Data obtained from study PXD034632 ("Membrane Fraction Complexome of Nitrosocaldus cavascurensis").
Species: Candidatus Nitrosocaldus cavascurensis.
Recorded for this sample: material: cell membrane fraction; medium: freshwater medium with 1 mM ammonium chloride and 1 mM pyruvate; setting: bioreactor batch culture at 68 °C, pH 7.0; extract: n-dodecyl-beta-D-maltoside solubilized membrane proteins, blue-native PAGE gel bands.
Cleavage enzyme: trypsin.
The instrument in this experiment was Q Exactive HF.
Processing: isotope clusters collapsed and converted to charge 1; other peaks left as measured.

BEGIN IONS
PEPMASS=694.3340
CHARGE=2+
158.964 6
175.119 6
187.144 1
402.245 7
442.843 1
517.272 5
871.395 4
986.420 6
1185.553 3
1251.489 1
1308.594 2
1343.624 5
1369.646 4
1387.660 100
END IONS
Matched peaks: precursor = 1387.660, y3 = 402.245, b8 = 986.420, y1 = 175.119, y4 = 517.272, b7 = 871.395, a2 = 187.144
Likeliest peptide: LTGYWLDDQVR with a sodium ion in place of a proton (+21.982 Da) (unlocalised), probability 0.40
Neutral mass: 1386.653 Da